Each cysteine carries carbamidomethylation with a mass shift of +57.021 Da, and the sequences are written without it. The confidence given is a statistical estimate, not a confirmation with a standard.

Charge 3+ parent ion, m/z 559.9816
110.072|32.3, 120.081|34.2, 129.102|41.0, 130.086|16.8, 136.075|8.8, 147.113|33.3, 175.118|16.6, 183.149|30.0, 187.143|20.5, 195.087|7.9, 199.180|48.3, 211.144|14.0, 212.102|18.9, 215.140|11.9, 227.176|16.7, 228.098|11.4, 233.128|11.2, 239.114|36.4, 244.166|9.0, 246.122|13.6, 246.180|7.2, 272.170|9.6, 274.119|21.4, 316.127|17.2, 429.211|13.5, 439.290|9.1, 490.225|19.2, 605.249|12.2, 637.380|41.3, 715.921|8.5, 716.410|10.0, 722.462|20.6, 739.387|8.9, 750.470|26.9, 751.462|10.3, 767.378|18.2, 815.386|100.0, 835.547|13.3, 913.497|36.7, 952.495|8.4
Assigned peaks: 175.12 [y1]; 490.23 [y4]; 605.25 [y5]; 815.39 [y7]; 637.38 [b6]; 750.47 [b7]; 722.46 [a7]
Proposed sequence: GRPLVNLLPLDEGER
ID confidence: 90%
Modifications: none
Intensity explained: 28%
Cleavages seen: 6 of 14
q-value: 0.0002
Order not shown by the fragments: G1-N6, P9-L10, E12-E14

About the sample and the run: The proteins were cleaved with trypsin. The peptides were measured on Orbitrap Fusion. These are deconvoluted peaks, so an ion of higher charge, the precursor included, can appear at its 1+ m/z.